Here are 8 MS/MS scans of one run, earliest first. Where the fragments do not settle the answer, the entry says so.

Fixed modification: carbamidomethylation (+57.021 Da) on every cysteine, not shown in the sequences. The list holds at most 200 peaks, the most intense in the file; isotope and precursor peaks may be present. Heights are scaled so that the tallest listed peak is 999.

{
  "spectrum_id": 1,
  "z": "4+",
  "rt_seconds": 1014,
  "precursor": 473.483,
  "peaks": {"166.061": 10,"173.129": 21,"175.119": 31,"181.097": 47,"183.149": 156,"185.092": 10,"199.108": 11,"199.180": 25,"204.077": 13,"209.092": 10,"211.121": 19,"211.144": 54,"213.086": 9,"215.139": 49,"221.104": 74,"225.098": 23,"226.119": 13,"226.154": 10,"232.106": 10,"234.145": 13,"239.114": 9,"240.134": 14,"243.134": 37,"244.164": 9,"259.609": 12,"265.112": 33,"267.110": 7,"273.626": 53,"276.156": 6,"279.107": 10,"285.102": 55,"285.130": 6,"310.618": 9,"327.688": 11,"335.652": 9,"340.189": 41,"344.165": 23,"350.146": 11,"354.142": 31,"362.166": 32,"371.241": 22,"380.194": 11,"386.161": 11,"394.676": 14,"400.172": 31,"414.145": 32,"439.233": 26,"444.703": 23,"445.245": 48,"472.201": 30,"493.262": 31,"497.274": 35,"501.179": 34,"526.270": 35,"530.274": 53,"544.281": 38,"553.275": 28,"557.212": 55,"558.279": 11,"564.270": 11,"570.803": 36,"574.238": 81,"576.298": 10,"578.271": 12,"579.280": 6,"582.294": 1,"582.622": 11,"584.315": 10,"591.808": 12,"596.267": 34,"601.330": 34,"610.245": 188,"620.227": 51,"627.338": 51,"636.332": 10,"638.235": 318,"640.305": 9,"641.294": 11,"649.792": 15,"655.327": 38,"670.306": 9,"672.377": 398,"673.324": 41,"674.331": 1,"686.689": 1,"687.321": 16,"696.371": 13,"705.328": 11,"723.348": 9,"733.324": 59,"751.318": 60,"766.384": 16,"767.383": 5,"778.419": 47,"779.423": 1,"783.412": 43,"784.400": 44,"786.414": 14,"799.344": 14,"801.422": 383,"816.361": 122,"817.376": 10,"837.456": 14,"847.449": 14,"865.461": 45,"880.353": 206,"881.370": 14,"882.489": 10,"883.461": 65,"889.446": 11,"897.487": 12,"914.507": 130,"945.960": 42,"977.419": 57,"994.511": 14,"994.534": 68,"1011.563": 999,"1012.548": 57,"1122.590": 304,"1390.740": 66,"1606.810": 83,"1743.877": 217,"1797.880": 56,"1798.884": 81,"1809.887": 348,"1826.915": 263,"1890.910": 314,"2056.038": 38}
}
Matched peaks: int PI-CO = 183.149, int PI = 211.144, int LE-CO = 215.139, b2-CH4SO = 221.104, int SH = 225.098, y2 = 234.145, int HE-CO = 239.114, int LE = 243.134, int HE = 267.110, b2 = 285.102, b5-H2O²⁺ = 310.618, y6-H2O²⁺ = 327.688, int LEP = 340.189, b3-CH4SO = 350.146, int HES = 354.142, int HLE = 380.194, b3 = 414.145, y4 = 445.245, y13³⁺ = 493.262, y9-H2O²⁺ = 497.274, b4 = 501.179, y10²⁺ = 570.803, b5-CH4SO = 574.238, y5-NH3 = 584.315, b5-H2O = 620.227, y11²⁺ = 627.338, b5 = 638.235, y6 = 672.377, b6-CH4SO = 687.321, b6 = 751.318, y7-H2O = 783.412, y7-NH3 = 784.400, y7 = 801.422, b7-CH4SO = 816.361, b7 = 880.353, y8-NH3 = 897.487, y8 = 914.507, p²⁺ = 945.960, b8 = 977.419, y9-NH3 = 994.534, y9 = 1011.563, y10-H2O = 1122.590, y12 = 1390.740, y14 = 1606.810, y15 = 1743.877, p = 1890.910
Sequence: M[Oxidation]HESHLEPIEARPNSK
Conf.: 0.99
PTMs: oxidation on M1
Intensity explained: 66%
Observed mass: 1889.903 Da
Residues the ladder does not order: A11-R12, P13-N14, S15-K16

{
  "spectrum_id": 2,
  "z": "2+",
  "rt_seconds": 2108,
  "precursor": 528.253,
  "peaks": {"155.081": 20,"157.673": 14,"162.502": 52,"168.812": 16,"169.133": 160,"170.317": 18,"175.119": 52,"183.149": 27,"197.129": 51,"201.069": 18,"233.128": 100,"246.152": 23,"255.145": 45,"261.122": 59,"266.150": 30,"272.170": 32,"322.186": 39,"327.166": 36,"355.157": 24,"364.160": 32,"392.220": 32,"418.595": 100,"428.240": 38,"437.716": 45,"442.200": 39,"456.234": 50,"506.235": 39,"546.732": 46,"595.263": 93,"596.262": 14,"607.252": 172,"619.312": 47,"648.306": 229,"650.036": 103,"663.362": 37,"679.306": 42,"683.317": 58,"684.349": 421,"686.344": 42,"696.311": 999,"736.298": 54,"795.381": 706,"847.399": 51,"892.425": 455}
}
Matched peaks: int PV-CO = 169.133, y1 = 175.119, int PV = 197.129, a2 = 233.128, y2-NH3 = 255.145, b2 = 261.122, y2 = 272.170, y7-H2O²⁺ = 437.716, y4 = 595.263, y4 13C = 596.262, y5 = 696.311, y6 = 795.381, y7 = 892.425
Sequence: YPVTYCPR
Conf.: 0.99
PTMs: only the fixed ones
Intensity explained: 59%
Observed mass: 1054.491 Da
Residues the ladder does not order: Y5-C6

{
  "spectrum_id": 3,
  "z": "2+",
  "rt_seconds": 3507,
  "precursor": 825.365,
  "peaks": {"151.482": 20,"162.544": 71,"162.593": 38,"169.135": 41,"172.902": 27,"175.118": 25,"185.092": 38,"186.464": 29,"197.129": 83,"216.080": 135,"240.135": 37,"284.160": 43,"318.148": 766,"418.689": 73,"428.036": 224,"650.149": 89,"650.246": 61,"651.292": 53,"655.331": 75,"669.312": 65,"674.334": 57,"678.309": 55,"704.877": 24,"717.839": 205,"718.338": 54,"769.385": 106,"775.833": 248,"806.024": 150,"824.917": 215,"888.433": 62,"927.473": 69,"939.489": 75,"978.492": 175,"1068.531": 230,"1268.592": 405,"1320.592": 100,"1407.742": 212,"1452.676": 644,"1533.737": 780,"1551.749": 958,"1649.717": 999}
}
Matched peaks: a2 = 169.135, b2 = 197.129, b3 = 284.160, y5 = 655.331, y12-H3PO4²⁺ = 678.309, y6 = 769.385, y13²⁺ = 775.833, y8 = 939.489, y9 = 1068.531, y11-H3PO4 = 1268.592, y13-H3PO4 = 1452.676, p = 1649.717
Sequence: VPSS[Phospho]MEGINHELEK
Conf.: 0.90
Could also be: VPS[Phospho]SMEGINHELEK 0.10
PTMs: phosphorylation on S4
Intensity explained: 38%
Observed mass: 1648.715 Da
Residues the ladder does not order: S4-M5, G7-I8, H10-K14

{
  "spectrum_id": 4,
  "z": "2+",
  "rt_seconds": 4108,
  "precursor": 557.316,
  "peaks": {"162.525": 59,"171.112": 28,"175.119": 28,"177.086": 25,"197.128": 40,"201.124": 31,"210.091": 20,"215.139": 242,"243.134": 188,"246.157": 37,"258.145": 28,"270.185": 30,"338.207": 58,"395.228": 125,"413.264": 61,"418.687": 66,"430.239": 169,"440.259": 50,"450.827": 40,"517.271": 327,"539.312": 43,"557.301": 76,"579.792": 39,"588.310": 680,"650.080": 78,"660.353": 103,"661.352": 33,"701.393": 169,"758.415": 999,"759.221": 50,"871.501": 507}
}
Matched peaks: int LG = 171.112, y1 = 175.119, a2 = 215.139, b2 = 243.134, y2 = 246.157, b3-H2O = 338.207, b4-H2O = 395.228, y4 = 430.239, y5 = 517.271, y6 = 588.310, y7 = 701.393, y8 = 758.415, y9 = 871.501
Sequence: ELLGLASPSAR
Conf.: 0.99
PTMs: none
Intensity explained: 80%
Observed mass: 1112.617 Da
Residues the ladder does not order: E1-L2, P8-S9

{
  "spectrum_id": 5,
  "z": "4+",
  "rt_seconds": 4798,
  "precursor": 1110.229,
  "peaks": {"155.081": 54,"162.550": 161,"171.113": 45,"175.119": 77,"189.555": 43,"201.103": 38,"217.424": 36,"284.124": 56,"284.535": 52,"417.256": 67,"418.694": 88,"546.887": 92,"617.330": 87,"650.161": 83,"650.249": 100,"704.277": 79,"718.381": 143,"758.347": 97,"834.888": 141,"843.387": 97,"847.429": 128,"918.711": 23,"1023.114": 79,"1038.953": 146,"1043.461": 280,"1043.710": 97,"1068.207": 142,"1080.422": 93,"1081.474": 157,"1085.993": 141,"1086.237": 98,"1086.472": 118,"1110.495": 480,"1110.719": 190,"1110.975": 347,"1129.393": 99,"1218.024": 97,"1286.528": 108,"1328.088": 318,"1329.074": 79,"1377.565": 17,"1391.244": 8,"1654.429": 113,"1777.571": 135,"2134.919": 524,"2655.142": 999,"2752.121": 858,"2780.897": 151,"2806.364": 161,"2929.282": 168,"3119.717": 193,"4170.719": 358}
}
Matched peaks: b2 = 171.113, y1 = 175.119, int PGE = 284.124, y4 = 417.256, y6 = 617.330, y7 = 718.381, b16-NH3²⁺ = 834.888, b16²⁺ = 843.387, y8 = 847.429, y19-H3PO4²⁺ = 1080.422, y19²⁺ = 1129.393, y24-H3PO4²⁺ = 1328.088, y24-H3PO4 = 2655.142, y37 = 4170.719
Sequence: LGPGEQYEIHSGTTNTPSVIVHVCEDDEDS[Phospho]EDETAEGGKR
Conf.: 0.60
Could also be: something else 0.40
Observed mass: 4436.887 Da

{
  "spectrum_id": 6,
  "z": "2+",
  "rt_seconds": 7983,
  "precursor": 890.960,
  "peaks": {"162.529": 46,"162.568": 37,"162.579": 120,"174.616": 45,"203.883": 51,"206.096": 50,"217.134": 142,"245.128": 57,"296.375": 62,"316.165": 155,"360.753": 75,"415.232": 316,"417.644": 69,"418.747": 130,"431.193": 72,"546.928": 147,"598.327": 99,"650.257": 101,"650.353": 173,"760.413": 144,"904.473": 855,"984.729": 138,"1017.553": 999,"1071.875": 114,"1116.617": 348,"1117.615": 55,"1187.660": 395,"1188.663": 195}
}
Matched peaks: int FP-CO = 217.134, int FP = 245.128, int PFA = 316.165, y8-H2O²⁺ = 415.232, y7 = 760.413, y9 = 904.473, y10 = 1017.553, y11 = 1116.617, y11 13C = 1117.615, y12 = 1187.660, y12 13C = 1188.663
Sequence: DSFPFAVIGSNTVVEAK
Conf.: 0.90
PTMs: none
Intensity explained: 71%
Observed mass: 1779.905 Da
Residues the ladder does not order: D1-F5, G9-S10, N11-K17

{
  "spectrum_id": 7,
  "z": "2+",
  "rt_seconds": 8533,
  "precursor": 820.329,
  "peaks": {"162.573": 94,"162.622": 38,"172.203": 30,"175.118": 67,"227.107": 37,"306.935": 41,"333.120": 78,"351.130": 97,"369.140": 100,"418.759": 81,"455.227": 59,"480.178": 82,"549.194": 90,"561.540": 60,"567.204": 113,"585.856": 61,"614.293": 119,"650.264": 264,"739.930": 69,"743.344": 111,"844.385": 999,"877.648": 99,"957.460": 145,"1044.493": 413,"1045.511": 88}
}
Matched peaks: y1 = 175.118, b4-H3PO4 = 369.140, y4 = 614.293, y5 = 743.344, y6 = 844.385, y7 = 957.460, y8 = 1044.493
Sequence: [Gln->pyro-Glu]-QSS[Phospho]TESITEEFYR
Conf.: 0.45
Could also be: [Gln->pyro-Glu]-QS[Phospho]STESITEEFYR 0.30; [Gln->pyro-Glu]-QSST[Phospho]ESITEEFYR 0.25
Observed mass: 1638.643 Da

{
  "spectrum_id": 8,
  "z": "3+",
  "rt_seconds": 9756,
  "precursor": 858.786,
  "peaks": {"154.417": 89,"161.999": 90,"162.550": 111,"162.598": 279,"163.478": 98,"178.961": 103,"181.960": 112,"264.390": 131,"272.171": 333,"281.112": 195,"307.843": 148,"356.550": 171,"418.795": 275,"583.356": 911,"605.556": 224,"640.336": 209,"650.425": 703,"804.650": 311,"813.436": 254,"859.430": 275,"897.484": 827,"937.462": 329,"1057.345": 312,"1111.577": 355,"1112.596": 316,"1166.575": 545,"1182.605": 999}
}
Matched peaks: y2 = 272.171, y5 = 583.356, b11²⁺ = 640.336, y8 = 897.484, b8 = 937.462, y10 = 1111.577, b10 = 1166.575, y11 = 1182.605
Sequence: ITHEVDELTQIIADVAQDPTLPR
Conf.: 0.90
PTMs: none
Intensity explained: 52%
Observed mass: 2573.336 Da
Residues the ladder does not order: I1-L8, T9-Q10, D14-V15, A16-D18, P19-L21, P22-R23

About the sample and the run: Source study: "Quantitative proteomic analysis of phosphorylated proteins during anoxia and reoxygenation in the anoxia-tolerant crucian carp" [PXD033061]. The material is from Carassius carassius. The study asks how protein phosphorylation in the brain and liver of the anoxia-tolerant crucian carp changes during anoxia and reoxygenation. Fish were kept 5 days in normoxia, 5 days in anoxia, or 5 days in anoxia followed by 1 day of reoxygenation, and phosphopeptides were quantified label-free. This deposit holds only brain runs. Recorded for this sample: material: brain; extract: phosphopeptides (TiO2 enrichment). Cleaved with trypsin. Measurements were performed with Q Exactive as the instrument.